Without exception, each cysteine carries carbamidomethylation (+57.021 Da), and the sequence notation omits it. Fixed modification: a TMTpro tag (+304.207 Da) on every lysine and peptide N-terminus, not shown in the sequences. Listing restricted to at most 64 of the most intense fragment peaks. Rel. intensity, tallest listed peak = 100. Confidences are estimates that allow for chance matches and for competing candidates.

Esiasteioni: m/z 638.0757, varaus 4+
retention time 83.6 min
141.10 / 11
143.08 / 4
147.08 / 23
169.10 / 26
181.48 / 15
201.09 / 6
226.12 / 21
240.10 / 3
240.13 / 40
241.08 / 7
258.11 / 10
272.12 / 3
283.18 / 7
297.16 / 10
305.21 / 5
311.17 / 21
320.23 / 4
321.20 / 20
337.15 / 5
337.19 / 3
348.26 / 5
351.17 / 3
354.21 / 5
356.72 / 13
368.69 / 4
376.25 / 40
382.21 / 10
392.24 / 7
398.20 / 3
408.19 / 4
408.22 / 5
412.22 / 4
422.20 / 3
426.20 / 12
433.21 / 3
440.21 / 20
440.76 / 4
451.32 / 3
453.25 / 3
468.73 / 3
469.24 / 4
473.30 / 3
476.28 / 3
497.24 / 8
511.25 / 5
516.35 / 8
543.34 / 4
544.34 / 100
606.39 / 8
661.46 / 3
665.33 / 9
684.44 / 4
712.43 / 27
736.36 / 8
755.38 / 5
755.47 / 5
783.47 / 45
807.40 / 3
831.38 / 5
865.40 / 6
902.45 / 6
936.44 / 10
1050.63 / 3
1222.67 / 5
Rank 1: APAPAAPAAAEPQAEAPAAAASSEQ - 90%
Precursor error: +0.3 ppm | Explained intensity: 62% | Cleavages seen: 8 of 24 | From protein: Brain acid soluble protein 1 (Basp1, Q91XV3) | Taxon: Mus musculus
What each peak is: 147.08 = y1 | 240.13 = int APA | 258.11 = y2-18 | 272.12 = int AAE | 297.16 = int PQA | 305.21 = tag ion | 311.17 = int APAA | 337.19 = int PAPA | 348.26 = a1 | 376.25 = b1 | 382.21 = int PAAAA | 408.22 = int PAPAA | 426.20 = int AEPQ | 440.21 = int PAAAE | 469.24 = int PAAAAS | 473.30 = b2 | 497.24 = int PQAEA | 516.35 = a3 | 544.34 = b3 | 684.44 = a5 | 712.43 = b5 | 755.47 = a6 | 783.47 = b6 | 831.38 = y9 | 1222.67 = b11

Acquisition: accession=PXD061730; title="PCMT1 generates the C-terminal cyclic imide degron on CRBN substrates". Species in the dataset: Homo sapiens and Mus musculus. Experimental condition: run type: fraction series; material: hippocampus; tmt channels: wild type and Crbn knockout mice (4 each); fraction: 7. The proteins had been digested by trypsin. Instrument: Orbitrap Eclipse (fragmentation by HCD).